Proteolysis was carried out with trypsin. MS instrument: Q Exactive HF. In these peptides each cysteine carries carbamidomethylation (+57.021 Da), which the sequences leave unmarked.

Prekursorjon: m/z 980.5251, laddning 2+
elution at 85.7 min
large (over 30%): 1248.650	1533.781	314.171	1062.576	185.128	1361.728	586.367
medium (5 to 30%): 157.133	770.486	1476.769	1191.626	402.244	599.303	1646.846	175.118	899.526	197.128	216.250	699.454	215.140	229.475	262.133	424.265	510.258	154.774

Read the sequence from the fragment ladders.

The precursor ion (m/z 980.5251, charge 2+) has a neutral mass of 1959.036 Da.

y ions, from the C-terminus, starting at water plus a proton (19.018):
y1 175.118: +156.100 = R
y3 402.244: +227.126 = a gap (could be A + R, or L/I + N, or Q + V, in either order)
y5 586.367: +184.123 = a gap (could be A + L/I, in either order)
y6 699.454: +113.087 = L/I
y7 770.486: +71.032 = A
y8 899.526: +129.040 = E
y9 1062.576: +163.050 = Y
y10 1191.626: +129.050 = E
y11 1248.650: +57.024 = G
y12 1361.728: +113.078 = L/I
y13 1476.769: +115.041 = D
y14 1533.781: +57.012 = G
y15 1646.846: +113.065 = L/I
Intact peptide (MH+) less the final y ion: 313.20 = residues not identified by this step

b series, N-terminal end first, starting from the mass of a proton (1.007):
b2 185.128: +184.121 = a gap (could be A + L/I, in either order)
b3 314.171: +129.043 = E
b? 599.303: +285.132 = a gap (could be E + R, or V + W, in either order)

So far the sequence reads [184.121 Da]ELGDLGEYEAL[184.123 Da][227.126 Da]R, with masses in place of the unread parts. L is written for L/I.

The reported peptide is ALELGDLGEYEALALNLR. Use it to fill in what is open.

184.121 = AL (calculated 184.121)
184.123 = AL (calculated 184.121)
227.126 = NL (calculated 227.127)
The whole peptide comes to 1959.031 Da, against 1959.036 measured.

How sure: high, 99%
Fragment matches:
175.118	y1
402.244	y3
586.367	y5
699.454	y6
770.486	y7
899.526	y8
1062.576	y9
1191.626	y10
1248.650	y11
1361.728	y12
1476.769	y13
1533.781	y14
1646.846	y15
185.128	b2
314.171	b3
599.303	b6
157.133	a2